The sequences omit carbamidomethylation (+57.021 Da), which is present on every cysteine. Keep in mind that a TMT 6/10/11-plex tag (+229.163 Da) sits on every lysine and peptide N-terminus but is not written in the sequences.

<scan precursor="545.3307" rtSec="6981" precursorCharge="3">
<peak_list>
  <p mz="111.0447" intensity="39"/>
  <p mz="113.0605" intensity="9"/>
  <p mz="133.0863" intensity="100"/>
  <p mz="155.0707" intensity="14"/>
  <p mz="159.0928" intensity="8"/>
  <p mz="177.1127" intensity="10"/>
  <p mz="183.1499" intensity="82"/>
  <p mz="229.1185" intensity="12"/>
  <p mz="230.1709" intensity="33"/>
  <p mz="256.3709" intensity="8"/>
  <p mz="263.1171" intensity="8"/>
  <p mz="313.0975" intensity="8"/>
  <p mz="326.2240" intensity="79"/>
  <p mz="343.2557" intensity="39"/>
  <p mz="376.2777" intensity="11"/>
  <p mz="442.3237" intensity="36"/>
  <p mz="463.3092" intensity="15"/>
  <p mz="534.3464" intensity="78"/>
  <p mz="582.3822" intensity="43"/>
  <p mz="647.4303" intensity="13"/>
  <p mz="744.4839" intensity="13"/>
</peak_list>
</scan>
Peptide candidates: {"LVAS(+79.97)PLPIASK": 0.99}
Modifications: phosphorylation on S4
Calculated mass: 1632.9621 Da
Error: +5.0 ppm
Cleavages seen: 7 of 10
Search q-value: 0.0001
Taxon: Mus musculus
Order not shown by the fragments: A3-L6
Annotation:
376.2777 → y1
463.3092 → y2
534.3464 → y3
647.4303 → y4
744.4839 → y5
343.2557 → b1
442.3237 → b2
582.3822 → b4-98
230.1709 → tag ion

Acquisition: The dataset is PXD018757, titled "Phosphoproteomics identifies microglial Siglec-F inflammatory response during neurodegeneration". The specimen is from Mus musculus. The sample: method: TMT labelled, phosphopeptide enrichment, LC-MS/MS. Cleaved with trypsin. MS2 fragmentation method: HCD.